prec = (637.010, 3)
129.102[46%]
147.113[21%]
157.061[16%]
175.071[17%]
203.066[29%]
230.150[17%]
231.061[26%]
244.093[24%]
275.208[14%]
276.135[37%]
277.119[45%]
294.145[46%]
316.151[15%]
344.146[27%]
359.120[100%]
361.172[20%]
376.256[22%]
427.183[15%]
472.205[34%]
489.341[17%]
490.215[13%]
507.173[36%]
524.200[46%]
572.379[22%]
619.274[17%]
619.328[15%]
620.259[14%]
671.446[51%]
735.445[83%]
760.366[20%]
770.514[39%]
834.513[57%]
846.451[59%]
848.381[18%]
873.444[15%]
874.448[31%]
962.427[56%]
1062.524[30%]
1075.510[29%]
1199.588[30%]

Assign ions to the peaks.
147.11 (y1) | 275.21 (y2) | 376.26 (y3) | 489.34 (y4) | 735.45 (y6) | 834.51 (y7) | 203.07 (b2) | 316.15 (b3) | 848.38 (b7) | 962.43 (b8) | 1075.51 (b9) | 129.10 (y1-18) | 572.38 (y5-64) | 671.45 (y6-64) | 770.51 (y7-64) | 873.44 (b15-17^2) | 175.07 (a2)

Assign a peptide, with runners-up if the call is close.
SDLM(+15.99)QKENIVVM(+15.99)LTKK
Conf.: confident, 99%
Runners-up: -

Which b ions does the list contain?
b2, b3, b7, b8 and b9.

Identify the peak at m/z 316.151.
For m/z 316.151, the assignment is b3: the first 3 residues (SDL), charge 1+.